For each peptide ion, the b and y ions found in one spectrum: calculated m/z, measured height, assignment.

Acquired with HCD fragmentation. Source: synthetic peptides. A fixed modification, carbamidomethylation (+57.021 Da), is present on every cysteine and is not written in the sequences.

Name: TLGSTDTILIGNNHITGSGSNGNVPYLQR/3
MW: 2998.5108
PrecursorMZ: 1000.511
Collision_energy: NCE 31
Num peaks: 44
175.12 375 y1
215.14 999 b2
272.16 430 b3
290.17 50 y4(2+)
303.18 49 y2
359.19 157 b4
416.26 97 y3
445.25 10 y7(2+)
460.24 68 b5
530.78 22 y9(2+)
575.27 203 b6
646.32 14 y12(2+)
674.83 21 y13(2+)
676.31 71 b7
676.38 833 y5
725.36 89 y14(2+)
775.45 120 y6
775.91 61 b15(2+)
781.90 19 y15(2+)
789.40 145 b8
850.43 108 y16(2+)
889.49 21 y7
902.48 82 b9
907.45 41 y17(2+)
946.51 93 y8
964.47 209 y18(2+)
992.98 993 y19(2+)
1049.52 449 y20(2+)
1060.55 73 y9
1106.07 868 y21(2+)
1147.59 153 y10
1162.61 397 y22(2+)
1204.61 428 y11
1213.13 285 y23(2+)
1270.65 320 y24(2+)
1291.64 66 y12
1292.64 19 b26(2+)
1321.17 350 y25(2+)
1348.66 240 y13
1364.69 11 y26(2+)
1393.20 645 y27(2+)
1449.71 399 y14
1562.79 82 y15
1699.85 13 y16

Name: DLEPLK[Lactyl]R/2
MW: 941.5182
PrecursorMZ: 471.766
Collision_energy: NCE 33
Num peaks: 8
175.12 212 y1
229.12 286 b2
293.19 202 y4(2+)
358.16 21 b3
375.24 101 y2
488.32 102 y3
585.37 999 y4
714.41 236 y5

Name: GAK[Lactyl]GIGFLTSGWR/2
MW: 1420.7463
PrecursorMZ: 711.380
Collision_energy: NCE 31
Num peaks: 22
129.07 82 b2
175.12 203 y1
329.18 604 b3
360.20 58 y6(2+)
361.20 40 y2
386.20 411 b4
418.22 85 y3
459.26 10 b9(2+)
462.24 16 y8(2+)
499.29 130 b5
505.25 155 y4
556.31 53 b6
606.30 237 y5
647.35 36 y11(2+)
682.87 4 y12(2+)
703.38 58 b7
719.38 299 y6
866.45 169 y7
917.51 14 b9
923.47 999 y8
1036.56 110 y9
1093.58 158 y10

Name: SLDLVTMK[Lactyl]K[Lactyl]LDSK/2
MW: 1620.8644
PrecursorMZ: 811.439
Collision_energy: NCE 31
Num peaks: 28
147.11 95 y1
201.12 435 b2
234.14 198 y2
316.15 999 b3
349.17 199 y3
429.23 330 b4
431.75 7 y6(2+)
462.26 157 y4
497.27 22 y7(2+)
528.30 76 b5
547.79 9 y8(2+)
597.33 9 y9(2+)
629.35 75 b6
653.87 2 y10(2+)
662.37 203 y5
711.38 7 y11(2+)
738.39 4 b12(2+)
760.39 42 b7
862.49 214 y6
960.51 20 b8
993.53 137 y7
1094.58 673 y8
1160.62 13 b9
1193.64 180 y9
1273.71 1 b10
1306.73 54 y10
1421.76 79 y11
1475.77 2 b12

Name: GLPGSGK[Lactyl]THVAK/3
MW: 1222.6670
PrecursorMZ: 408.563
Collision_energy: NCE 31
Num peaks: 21
147.11 243 y1
159.11 11 y3(2+)
171.11 167 b2
218.15 167 y2
227.64 2 y4(2+)
268.17 16 b3
278.17 9 y5(2+)
317.22 87 y3
325.19 2 b4
378.22 19 y6(2+)
406.73 77 y7(2+)
450.25 139 y8(2+)
454.24 173 b9(2+)
478.76 292 y9(2+)
527.29 999 y10(2+)
555.32 106 y5
755.44 30 y6
812.46 27 y7
899.49 39 y8
907.46 12 b9
956.52 97 y9

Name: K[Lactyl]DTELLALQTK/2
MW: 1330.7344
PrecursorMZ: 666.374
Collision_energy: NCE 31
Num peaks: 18
147.11 584 y1
248.16 473 y2
316.15 999 b2
376.22 243 y3
417.20 538 b3
489.30 417 y4
546.24 139 b4
560.34 769 y5
566.32 29 y10(2+)
659.32 105 b5
673.42 430 y6
786.51 290 y7
843.45 66 b7
915.55 265 y8
956.53 34 b8
1016.60 492 y9
1084.59 23 b9
1131.63 177 y10

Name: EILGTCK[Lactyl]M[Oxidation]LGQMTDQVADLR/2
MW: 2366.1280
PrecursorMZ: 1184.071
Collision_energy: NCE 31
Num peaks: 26
175.12 999 y1
243.13 46 b2
288.20 341 y2
356.22 84 b3
403.23 96 y3
474.27 338 y4
514.29 77 b5
573.34 91 y5
617.30 20 y11(2+)
674.32 20 b6
701.39 126 y6
816.42 139 y7
833.88 87 b14(2+)
874.43 48 b7
917.47 164 y8
977.96 51 y16(2+)
982.96 19 b17(2+)
1048.51 148 y9
1134.55 62 b9
1176.57 183 y10
1191.57 33 b10
1233.59 325 y11
1346.67 111 y12
1493.71 156 y13
1551.72 21 b13
1693.82 34 y14

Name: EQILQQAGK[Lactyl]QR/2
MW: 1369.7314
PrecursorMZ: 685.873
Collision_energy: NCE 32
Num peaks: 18
175.12 360 y1
258.11 999 b2
303.18 179 y2
371.19 499 b3
380.21 7 y6(2+)
444.24 24 y7(2+)
484.28 49 b4
500.78 71 y8(2+)
503.29 33 y3
557.32 83 y9(2+)
560.32 479 y4
612.34 37 b5
631.35 509 y5
740.39 7 b6
759.41 637 y6
887.47 855 y7
1000.55 796 y8
1113.64 402 y9